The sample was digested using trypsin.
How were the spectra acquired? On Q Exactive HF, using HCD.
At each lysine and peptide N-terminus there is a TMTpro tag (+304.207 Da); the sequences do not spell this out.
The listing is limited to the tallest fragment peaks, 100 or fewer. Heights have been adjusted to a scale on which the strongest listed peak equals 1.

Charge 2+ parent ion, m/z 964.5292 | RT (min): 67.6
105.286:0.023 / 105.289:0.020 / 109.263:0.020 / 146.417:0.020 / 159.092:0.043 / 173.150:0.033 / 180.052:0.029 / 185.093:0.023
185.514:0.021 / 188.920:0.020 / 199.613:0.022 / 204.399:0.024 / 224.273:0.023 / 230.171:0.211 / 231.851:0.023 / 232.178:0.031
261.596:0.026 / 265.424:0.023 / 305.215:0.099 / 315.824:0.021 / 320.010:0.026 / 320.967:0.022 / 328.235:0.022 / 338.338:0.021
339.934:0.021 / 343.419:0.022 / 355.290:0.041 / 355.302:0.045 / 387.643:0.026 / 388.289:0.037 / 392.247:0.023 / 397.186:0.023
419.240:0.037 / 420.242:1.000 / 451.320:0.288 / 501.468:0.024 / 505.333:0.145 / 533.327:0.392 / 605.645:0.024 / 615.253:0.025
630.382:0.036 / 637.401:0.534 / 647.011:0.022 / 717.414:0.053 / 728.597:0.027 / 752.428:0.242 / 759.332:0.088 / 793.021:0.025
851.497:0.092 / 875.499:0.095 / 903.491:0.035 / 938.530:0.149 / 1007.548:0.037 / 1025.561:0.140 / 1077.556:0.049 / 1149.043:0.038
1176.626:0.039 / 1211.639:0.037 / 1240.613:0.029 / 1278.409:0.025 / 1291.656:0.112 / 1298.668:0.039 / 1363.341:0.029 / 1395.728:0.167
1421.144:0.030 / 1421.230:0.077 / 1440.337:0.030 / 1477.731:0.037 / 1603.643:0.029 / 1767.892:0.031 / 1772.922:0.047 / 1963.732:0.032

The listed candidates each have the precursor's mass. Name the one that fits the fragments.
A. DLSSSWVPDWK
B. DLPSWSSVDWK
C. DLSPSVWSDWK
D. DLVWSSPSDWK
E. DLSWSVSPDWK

The answer is B. Totals of matched b and y ions: 9 for A, 18 for B, 11 for C, 9 for D and 9 for E.

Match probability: 0.99
Ion assignments:
* 159.092 = imm W
* 185.093 = PS internal
* 305.215 = cleaved tag
* 392.247 = a1+
* 420.242 = b1+
* 451.320 = y1+
* 505.333 = a2+
* 533.327 = b2+
* 630.382 = b3+
* 637.401 = y2+
* 717.414 = b4+
* 752.428 = y3+
* 851.497 = y4+
* 875.499 = a5+
* 903.491 = b5+
* 938.530 = y5+
* 1007.548 = y6-H2O+
* 1025.561 = y6+
* 1077.556 = b7+
* 1176.626 = b8+
* 1211.639 = y7+
* 1291.656 = b9+
* 1298.668 = y8+
* 1395.728 = y9+
* 1477.731 = b10+